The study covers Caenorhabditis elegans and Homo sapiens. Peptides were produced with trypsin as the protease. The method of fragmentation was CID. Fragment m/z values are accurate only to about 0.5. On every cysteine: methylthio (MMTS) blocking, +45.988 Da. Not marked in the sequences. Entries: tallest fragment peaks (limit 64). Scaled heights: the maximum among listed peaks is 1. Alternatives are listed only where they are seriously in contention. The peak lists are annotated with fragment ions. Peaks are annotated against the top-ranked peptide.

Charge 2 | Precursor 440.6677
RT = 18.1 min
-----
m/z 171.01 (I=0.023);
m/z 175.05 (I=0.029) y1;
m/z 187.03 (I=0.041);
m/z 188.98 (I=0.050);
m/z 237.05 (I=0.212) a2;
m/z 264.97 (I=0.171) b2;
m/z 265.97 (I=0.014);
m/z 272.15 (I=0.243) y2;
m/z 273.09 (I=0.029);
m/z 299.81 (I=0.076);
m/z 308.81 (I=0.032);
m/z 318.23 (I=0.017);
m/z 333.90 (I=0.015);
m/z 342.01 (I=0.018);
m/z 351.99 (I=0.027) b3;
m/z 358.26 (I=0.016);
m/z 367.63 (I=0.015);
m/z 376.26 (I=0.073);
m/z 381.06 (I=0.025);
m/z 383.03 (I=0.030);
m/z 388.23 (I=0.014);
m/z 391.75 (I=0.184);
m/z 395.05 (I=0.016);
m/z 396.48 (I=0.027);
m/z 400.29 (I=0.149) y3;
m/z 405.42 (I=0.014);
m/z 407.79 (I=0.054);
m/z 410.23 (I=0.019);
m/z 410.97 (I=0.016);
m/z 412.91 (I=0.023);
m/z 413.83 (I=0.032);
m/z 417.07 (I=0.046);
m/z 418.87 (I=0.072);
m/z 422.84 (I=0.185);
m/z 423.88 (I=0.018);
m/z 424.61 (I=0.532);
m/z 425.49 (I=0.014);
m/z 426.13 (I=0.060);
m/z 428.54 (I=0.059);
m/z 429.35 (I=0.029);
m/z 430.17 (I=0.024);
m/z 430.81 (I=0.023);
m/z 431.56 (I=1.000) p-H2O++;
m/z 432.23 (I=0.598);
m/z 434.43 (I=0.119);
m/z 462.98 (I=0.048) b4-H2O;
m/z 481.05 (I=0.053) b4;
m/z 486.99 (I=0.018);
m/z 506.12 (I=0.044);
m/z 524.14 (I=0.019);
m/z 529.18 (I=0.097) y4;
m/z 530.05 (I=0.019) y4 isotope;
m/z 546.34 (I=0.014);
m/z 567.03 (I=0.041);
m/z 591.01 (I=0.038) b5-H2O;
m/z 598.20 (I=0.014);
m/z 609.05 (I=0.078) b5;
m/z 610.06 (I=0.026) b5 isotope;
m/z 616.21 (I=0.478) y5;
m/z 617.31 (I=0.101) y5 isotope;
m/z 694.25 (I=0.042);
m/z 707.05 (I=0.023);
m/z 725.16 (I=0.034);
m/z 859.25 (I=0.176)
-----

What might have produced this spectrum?
DCSEQPR [high, 99%]

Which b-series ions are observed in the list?
b2, b3, b4 and b5.

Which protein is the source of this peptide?
Vitellogenin-3 (vit-3, Q9N4J2, Caenorhabditis elegans), residues 1337 to 1343; number of other genes with the same peptide: 2.

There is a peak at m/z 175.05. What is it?
m/z 175.05 is due to y1, that is, the last residue (R), charge 1+.